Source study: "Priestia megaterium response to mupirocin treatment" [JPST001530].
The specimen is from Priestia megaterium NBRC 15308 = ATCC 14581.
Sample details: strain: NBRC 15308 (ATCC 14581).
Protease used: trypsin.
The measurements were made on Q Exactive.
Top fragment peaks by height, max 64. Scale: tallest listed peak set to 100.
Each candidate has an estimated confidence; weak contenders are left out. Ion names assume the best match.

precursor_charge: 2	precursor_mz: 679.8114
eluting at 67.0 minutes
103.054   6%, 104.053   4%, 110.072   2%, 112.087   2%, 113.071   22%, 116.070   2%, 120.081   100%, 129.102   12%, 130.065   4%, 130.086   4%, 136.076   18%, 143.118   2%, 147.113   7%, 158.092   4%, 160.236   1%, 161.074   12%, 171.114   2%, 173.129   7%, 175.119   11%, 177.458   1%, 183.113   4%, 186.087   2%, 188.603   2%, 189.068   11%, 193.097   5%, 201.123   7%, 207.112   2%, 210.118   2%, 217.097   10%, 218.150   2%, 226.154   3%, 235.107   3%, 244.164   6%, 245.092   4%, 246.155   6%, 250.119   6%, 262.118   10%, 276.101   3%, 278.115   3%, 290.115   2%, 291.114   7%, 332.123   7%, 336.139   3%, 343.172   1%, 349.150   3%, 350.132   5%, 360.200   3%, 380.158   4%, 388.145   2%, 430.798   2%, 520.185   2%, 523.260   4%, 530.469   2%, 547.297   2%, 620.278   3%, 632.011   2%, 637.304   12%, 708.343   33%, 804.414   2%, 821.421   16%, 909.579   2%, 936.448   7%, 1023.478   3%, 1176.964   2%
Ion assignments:
| m/z | ion |
|---|---|
| 104.05 | imm(M) |
| 112.09 | imm(R-NH3) |
| 120.08 | imm(F) |
| 136.08 | imm(Y) |
| 158.09 | y(1)-NH3 |
| 161.07 | a(2) |
| 175.12 | y(1) |
| 186.09 | AN internal |
| 189.07 | b(2) |
| 207.11 | FS-CO internal |
| 217.10 | FS-H2O internal |
| 235.11 | FS internal |
| 246.16 | y(2) |
| 332.12 | FSD-H2O internal |
| 336.14 | b(3) |
| 343.17 | y(3)-NH3 |
| 349.15 | ANY internal |
| 350.13 | FSD internal |
| 360.20 | y(3) |
| 520.19 | b(5)-H2O |
| 523.26 | y(4) |
| 620.28 | y(5)-NH3 |
| 637.30 | y(5) |
| 708.34 | y(6) |
| 821.42 | y(7) |
| 936.45 | y(8) |
| 1023.48 | y(9) |
First choice: GMFSDIANYNAR
How sure: 0.99
Calculated mass: 1357.6085 Da; Precursor mass error: -0.2 ppm; Explained intensity: 64%; From protein: ABC transporter family protein (BG04_5944, A0A0B6A955); Residues: 184-195